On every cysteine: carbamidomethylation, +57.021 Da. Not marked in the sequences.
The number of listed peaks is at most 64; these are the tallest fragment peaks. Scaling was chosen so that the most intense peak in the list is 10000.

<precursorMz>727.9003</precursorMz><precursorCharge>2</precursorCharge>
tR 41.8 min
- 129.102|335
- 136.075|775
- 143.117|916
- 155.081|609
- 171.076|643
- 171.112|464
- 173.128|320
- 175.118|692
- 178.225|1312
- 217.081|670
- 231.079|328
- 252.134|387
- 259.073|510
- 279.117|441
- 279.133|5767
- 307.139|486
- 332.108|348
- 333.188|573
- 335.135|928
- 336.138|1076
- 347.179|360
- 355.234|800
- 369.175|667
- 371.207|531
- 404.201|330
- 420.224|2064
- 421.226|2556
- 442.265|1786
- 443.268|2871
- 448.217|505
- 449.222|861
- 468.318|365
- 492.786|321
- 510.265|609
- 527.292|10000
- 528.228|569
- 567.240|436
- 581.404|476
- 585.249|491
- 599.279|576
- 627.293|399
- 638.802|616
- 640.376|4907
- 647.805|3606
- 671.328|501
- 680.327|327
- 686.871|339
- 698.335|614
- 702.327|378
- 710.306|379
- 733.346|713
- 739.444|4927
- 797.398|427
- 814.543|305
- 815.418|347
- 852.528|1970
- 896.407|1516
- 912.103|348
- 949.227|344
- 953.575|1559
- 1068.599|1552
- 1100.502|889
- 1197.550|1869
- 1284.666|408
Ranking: {"GLSEDTLVLPPASR": "90%"}
Modifications: none
Error: +5.8 ppm
Explained intensity: 43%
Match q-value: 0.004
Organism: Homo sapiens
Peak labels:
a2	143.117
b2	171.112
y1	175.118
internal SE	217.081
internal SED	332.108
y3	333.188
b4-18	369.175
y5-17	510.265
y5	527.292
b6-18	585.249
y6	640.376
b7-18	698.335
y7	739.444
b8-18	797.398
b8	815.418
y8	852.528
y9	953.575
y10	1068.599
y12	1284.666

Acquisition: Sample origin: Homo sapiens. Proteolysis: trypsin. Fragmentation was carried out by HCD, with Orbitrap Fusion Lumos as the instrument.